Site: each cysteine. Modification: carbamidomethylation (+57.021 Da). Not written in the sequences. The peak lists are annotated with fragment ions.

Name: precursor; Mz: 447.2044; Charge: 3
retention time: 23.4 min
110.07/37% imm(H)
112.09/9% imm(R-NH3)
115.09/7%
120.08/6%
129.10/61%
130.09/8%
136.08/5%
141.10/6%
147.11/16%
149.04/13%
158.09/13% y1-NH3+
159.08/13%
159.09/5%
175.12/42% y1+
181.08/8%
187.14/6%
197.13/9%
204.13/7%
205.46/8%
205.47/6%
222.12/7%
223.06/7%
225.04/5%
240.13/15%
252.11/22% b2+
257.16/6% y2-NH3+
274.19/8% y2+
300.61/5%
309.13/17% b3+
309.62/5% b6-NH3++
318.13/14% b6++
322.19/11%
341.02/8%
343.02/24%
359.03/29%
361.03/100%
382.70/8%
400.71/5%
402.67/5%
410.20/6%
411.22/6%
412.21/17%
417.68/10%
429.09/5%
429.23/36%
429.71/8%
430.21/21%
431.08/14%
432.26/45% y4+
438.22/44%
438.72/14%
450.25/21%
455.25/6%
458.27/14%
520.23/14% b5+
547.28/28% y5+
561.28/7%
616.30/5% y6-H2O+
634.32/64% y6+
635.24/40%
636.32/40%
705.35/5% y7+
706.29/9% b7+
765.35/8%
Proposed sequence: HNGPNDASDGTVR, 0.99
Molecular formula: C52H82N20O22
Calculated monoisotopic mass: 1338.5913 Da
Bond coverage: 9 of 12
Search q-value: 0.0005
Organism: Homo sapiens
Observed mass: 1338.591 Da
Order not shown by the fragments: H1-N2, P4-N5, G10-T11

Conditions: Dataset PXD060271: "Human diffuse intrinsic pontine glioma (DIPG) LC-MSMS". Species of origin: Homo sapiens. Sample conditions: material: cells; extract: anti-Flag immunoprecipitation. Cleaved with trypsin. MS2 spectra: HCD, acquired on Q Exactive HF.